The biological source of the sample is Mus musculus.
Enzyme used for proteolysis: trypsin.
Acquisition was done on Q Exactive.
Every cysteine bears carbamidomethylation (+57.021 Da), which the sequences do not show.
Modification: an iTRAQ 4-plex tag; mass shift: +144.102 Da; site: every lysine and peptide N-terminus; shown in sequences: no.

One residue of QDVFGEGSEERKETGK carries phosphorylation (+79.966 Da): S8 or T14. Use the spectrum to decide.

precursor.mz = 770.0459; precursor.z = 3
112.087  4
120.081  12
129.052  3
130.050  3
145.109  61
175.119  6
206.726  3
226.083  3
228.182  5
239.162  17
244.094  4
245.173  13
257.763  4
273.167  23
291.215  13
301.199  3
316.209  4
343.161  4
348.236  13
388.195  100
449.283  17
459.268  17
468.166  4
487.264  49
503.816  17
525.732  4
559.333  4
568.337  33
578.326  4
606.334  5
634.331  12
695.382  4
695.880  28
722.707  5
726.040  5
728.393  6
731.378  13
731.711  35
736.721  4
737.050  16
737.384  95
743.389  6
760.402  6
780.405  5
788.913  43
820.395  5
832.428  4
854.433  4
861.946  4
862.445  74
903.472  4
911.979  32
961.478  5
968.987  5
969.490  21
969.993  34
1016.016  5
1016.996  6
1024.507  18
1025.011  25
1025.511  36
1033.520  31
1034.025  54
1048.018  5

Modified at S8: QDVFGEGS(+79.97)EERKETGK. A fit to y3 at 449.283, y6^2 at 503.816 and y7^2 at 568.337 is obtained with S8 and not with T14.

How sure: very high, 99%
Fragment annotation:
imm R-NH3 112.087
imm F 120.081
intact tag 145.109
internal GEG-H2O 226.083
internal GEG 244.094
a1 245.173
b1 273.167
y1 291.215
y2 348.236
b2 388.195
y3 449.283
a3 459.268
b3 487.264
y6^2 503.816
y7-H2O^2 559.333
y7^2 568.337
y4 578.326
a4 606.334
b4 634.331
y10-H3PO4^2 695.880
parent-H3PO4^3 737.384
y11-H3PO4^2 760.402
y12-H3PO4^2 788.913
b6 820.395
y13-H3PO4^2 862.445
y14-H3PO4^2 911.979
y15-H3PO4^2 969.490
y15-H3PO4^2 iso1 969.993